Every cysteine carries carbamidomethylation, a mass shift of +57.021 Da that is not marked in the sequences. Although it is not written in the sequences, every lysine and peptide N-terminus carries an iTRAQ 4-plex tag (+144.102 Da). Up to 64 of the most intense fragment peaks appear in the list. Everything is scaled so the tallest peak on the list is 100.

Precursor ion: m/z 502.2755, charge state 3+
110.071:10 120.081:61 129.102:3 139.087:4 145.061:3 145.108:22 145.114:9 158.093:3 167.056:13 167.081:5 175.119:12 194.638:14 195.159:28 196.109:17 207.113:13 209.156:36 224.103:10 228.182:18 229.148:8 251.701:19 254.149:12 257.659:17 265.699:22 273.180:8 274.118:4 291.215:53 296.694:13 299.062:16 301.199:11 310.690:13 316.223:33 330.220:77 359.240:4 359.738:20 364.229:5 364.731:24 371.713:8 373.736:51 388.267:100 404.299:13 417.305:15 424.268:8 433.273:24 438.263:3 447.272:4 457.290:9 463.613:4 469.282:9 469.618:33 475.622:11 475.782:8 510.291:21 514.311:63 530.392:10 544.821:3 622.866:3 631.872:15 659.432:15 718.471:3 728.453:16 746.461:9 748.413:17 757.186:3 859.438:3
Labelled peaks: 388.267 -> y_2 | 330.220 -> b_3++ | 514.311 -> y_4-H3PO4 | 120.081 -> imm F | 291.215 -> y_1 | 373.736 -> b_4++ | 209.156 -> b_1++ | 469.618 -> parent-H3PO4+++ | 364.731 -> b_4-H2O++ | 265.699 -> b_2++ | 145.108 -> cleaved tag | 510.291 -> b_7-H3PO4++ | 748.413 -> y_6-H3PO4 | 257.659 -> y_4-H3PO4++ | 728.453 -> b_4-H2O | 417.305 -> b_1 | 659.432 -> b_3 | 194.638 -> y_2++ | 530.392 -> b_2 | 457.290 -> y_3-H3PO4 | 746.461 -> b_4 | 475.782 -> b_6++ | 229.148 -> y_3-H3PO4++ | 447.272 -> b_5++ | 718.471 -> a_4 | 438.263 -> b_5-H2O++
Sequences that fit:
* KIESFGS[+79.9663]PK (almost certain)
Chemical formula: C57[13C]9H110N14[15N]3O20P
Calculated monoisotopic mass: 1503.8064 Da
Matched intensity: 63%
Bonds covered: 8 of 8
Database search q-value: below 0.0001
Protein match: E3 SUMO-protein ligase RanBP2 (Ranbp2, Q9ERU9)
Protein positions: 3030-3038
Neutral mass: 1503.805 Da

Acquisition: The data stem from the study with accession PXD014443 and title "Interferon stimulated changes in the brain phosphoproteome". Biological source: Mus musculus. Experimental condition: material: primary astrocytes; extract: singly phosphorylated peptides; fraction: 2. The digestion used trypsin. Acquired on Q Exactive.